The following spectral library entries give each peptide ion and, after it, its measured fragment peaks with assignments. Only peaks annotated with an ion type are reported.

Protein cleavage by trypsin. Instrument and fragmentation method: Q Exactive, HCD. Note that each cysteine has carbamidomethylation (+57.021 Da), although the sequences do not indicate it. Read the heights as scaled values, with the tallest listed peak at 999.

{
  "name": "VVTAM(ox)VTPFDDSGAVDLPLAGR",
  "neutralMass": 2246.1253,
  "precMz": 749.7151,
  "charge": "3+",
  "Mz": [171.149,175.119,199.144,232.140,242.150,257.161,282.180,303.181,360.157,419.195,475.182,513.314,518.263,617.335,626.399,700.372,718.383,741.426,840.496,911.534,962.504,968.553,1055.587],
  "ab": [88,202,85,92,60,116,61,60,114,110,213,957,164,203,459,207,285,999,461,116,58,195,57],
  "assignment": ["a2","y1","b2","y2","internal-LAG","y5^2+","b3-H2O","y3","internal-PFD","internal-VTAM(ox)","internal-PFDD","y5","b5","b6","y6","b7-H2O","b7","y7","y8","y9","b9","y10","y11"]
}
ID confidence: high

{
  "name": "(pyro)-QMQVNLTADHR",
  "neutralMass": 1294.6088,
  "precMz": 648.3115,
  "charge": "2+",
  "Mz": [101.071,110.072,175.119,312.178,371.138,470.208,498.243,599.289,712.373,809.395,826.415,908.457,1036.507],
  "ab": [670,142,549,551,999,191,140,415,238,112,435,164,298],
  "assignment": ["immonium Q","immonium H","y1","y2","b3","b4","y4","y5","y6","y7-NH3","y7","y8-NH3","y9-NH3"]
}
ID confidence: high

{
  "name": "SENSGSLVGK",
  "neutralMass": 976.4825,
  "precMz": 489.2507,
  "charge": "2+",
  "Mz": [72.082,84.045,84.081,86.097,87.056,102.055,129.102,147.113,174.087,186.123,189.087,199.071,202.082,204.134,216.098,217.082,244.093,303.203,331.124,345.175,346.135,372.207,372.697,416.288,436.728,437.222,480.243,503.320,560.342,629.368,647.371,743.406,744.385,761.415],
  "ab": [198,32,127,139,197,73,130,99,30,98,999,71,72,483,21,764,25,144,43,35,24,36,36,41,372,272,25,39,177,128,326,27,141,616],
  "assignment": ["immonium V","immonium E-H2O","immonium K-NH3","immonium L/I","immonium N","immonium E","y1-H2O","y1","internal-NS-CO","y2-H2O","a2","b2-H2O","internal-NS","y2","internal-EN-CO","b2","internal-EN","y3","b3","internal-SGSL","internal-NSGS","y8-H2O^2+","y8-NH3^2+","y4","y9-H2O^2+","y9-NH3^2+","precursor-H2O^2+","y5","y6","y7-H2O","y7","y8-H2O","y8-NH3","y8"]
}
ID confidence: high

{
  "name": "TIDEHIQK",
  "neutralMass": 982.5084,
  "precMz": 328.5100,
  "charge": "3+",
  "Mz": [74.061,84.045,84.081,86.097,88.040,101.071,101.108,102.055,110.072,129.102,130.086,147.113,187.144,215.139,257.160,258.144,263.160,275.171,318.678,364.124,382.135,385.195,388.255,441.735,495.220,525.314,769.381],
  "ab": [231,180,227,999,25,117,20,62,188,386,94,122,358,34,30,48,47,29,58,31,120,108,37,22,51,39,53],
  "assignment": ["y1^2+","immonium E-H2O","immonium K-NH3","immonium L/I","immonium D","immonium Q","immonium K","immonium E","immonium H","y1-H2O","y1-NH3","y1","a2","b2","y2-H2O","y2-NH3","y4^2+","y2","y5-H2O^2+","internal-DEH-H2O","internal-DEH","y6^2+","y3","y7^2+","internal-IDEH","y4","y6"]
}
ID confidence: high

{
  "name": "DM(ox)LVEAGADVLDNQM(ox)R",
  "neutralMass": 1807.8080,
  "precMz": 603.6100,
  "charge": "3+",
  "Mz": [158.092,175.119,199.071,244.092,263.069,300.155,315.130,322.154,343.161,376.153,386.212,396.688,447.225,450.213,475.222,500.261,564.255,611.305,615.285,662.260,675.300,679.282,728.366,732.324,792.367,803.361,827.436,891.435,918.389,942.469,1006.466,1017.450],
  "ab": [74,423,42,173,404,102,138,77,94,427,36,42,135,68,346,238,376,39,611,101,159,999,517,184,676,174,68,89,288,92,89,69],
  "assignment": ["y1-NH3","y1","b2-CH4SO","internal-GAD","b2","internal-VEA","internal-AGAD","y2","internal-LDN","b3","y3-CH4SO","y6^2+","a4","y3","b4","y4-CH4SO","y4","b6-CH4SO","y5-CH4SO","y5-NH3","b6","y5","y6-CH4SO","b7","y6","b8","y7-CH4SO","y7","b9","y8-CH4SO","y8","b10"]
}
ID confidence: high